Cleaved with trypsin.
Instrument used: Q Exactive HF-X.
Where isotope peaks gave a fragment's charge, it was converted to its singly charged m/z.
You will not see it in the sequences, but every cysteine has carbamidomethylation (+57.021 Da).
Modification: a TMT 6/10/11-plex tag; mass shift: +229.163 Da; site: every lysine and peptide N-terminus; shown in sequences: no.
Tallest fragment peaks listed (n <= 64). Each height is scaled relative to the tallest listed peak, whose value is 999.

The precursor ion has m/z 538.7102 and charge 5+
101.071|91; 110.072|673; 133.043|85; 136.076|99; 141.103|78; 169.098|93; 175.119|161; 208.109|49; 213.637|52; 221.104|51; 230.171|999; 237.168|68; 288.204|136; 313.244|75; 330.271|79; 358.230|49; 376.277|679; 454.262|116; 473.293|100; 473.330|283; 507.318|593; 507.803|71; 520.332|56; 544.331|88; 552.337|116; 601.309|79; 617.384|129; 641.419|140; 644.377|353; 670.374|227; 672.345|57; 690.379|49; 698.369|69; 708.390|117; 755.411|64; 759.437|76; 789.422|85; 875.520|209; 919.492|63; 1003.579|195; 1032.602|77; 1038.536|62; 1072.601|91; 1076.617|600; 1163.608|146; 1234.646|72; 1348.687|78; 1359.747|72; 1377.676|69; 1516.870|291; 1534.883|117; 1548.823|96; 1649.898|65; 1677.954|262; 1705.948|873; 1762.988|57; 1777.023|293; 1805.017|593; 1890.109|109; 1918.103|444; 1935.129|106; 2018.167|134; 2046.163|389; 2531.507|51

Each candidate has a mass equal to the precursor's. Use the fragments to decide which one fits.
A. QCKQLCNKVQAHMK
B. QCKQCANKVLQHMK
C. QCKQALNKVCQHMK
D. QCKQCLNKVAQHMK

Selected: B, QCKQCANKVLQHMK. Matched fragment ions of the b and y series: 7 for A, 13 for B, 8 for C and 9 for D.

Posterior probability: 99%
Fragment assignments:
230.171 → intact tag
1705.948 → b(8)
376.277 → y(1)
110.072 → imm(H)
507.318 → y(2)
1805.017 → b(9)
1918.103 → b(10)
2046.163 → b(11)
644.377 → y(3)
1777.023 → a(9)
1677.954 → a(8)
875.520 → b(3)
1003.579 → b(4)
1163.608 → b(5)
2018.167 → a(11)
1890.109 → a(10)
101.071 → imm(Q)
133.043 → imm(C(cam))
1348.687 → b(7)
1234.646 → b(6)
755.411 → y(4)-NH3
358.230 → b(1)